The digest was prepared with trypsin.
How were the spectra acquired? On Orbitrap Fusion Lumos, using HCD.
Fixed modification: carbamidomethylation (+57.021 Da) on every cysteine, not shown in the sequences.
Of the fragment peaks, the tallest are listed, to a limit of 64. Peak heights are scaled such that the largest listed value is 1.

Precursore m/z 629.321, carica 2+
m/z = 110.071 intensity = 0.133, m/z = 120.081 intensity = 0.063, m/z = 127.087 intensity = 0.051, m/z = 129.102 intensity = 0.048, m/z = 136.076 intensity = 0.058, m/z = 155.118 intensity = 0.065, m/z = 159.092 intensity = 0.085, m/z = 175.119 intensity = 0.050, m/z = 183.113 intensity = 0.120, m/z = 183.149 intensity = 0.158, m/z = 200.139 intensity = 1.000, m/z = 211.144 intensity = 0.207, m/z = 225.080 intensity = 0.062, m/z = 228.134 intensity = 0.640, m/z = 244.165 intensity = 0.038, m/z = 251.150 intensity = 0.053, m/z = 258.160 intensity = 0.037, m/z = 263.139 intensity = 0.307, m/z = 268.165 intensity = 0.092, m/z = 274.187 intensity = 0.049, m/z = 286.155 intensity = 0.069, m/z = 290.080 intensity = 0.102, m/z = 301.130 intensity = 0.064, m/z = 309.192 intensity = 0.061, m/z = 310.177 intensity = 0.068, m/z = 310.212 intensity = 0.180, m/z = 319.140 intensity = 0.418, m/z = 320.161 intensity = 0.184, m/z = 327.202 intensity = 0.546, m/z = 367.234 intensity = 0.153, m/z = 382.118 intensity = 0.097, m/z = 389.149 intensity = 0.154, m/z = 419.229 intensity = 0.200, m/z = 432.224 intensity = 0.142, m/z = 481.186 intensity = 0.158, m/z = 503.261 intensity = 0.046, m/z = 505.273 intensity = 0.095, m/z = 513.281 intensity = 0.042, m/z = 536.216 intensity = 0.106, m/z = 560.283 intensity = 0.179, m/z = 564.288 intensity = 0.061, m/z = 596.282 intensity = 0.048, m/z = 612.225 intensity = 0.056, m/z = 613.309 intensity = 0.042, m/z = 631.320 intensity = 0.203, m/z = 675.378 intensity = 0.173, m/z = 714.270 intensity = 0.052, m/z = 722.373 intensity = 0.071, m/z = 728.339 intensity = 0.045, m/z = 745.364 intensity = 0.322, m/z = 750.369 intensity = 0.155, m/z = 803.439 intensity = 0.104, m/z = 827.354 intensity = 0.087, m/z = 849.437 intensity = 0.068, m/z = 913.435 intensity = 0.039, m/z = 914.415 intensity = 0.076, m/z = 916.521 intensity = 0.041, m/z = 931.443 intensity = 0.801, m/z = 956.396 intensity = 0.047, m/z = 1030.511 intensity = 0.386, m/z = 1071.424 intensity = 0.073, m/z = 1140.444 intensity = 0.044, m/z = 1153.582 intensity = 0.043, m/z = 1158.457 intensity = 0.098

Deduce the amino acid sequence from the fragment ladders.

The precursor at m/z 629.321 with charge 2+ has a neutral mass of 1256.627 Da.

In the y series, reading runs from the C-terminus and begins at water plus a proton (19.018):
y2 319.140: +300.122 = tentatively H + Y, or N + W, order unknown
y3 432.224: +113.084 = L/I
y4 503.261: +71.037 = A
y5 560.283: +57.022 = G
y6 631.320: +71.037 = A
y7 745.364: +114.044 = N
y8 931.443: +186.079 = W
y9 1030.511: +99.068 = V
What is left from the last y ion to MH+: 227.12 = tentatively A + R, or L/I + N, or Q + V, order unknown

For the b series, read from the N-terminus and start from a proton (1.007):
b2 228.134: +227.127 = tentatively A + R, or L/I + N, or Q + V, order unknown
b3 327.202: +99.068 = V
b4 513.281: +186.079 = W

Partial sequence: <gap 227.127>VWNAGAL<gap 300.122>. Mass does not tell L from I, so L stands for either.

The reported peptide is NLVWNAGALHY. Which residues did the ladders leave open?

- NL: calculated 227.127, observed 227.127
- HY: calculated 300.122, observed 300.122
Peptide mass: 1256.630 Da (calculated).

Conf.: 99%
Ion assignments: {"319.140": "y2 +HY", "432.224": "y3 +L", "503.261": "y4 +A", "560.283": "y5 +G", "631.320": "y6 +A", "745.364": "y7 +N", "931.443": "y8 +W", "1030.511": "y9 +V", "228.134": "b2 +NL", "327.202": "b3 +V", "513.281": "b4 +W", "301.130": "y2-H2O", "728.339": "y7-NH3", "914.415": "y8-NH3", "309.192": "b3-H2O", "310.177": "b3-NH3", "200.139": "a2", "251.150": "int(LH)", "258.160": "int(VW-CO)", "286.155": "int(VW)", "110.071": "Imm-H", "136.076": "Imm-Y", "159.092": "Imm-W"}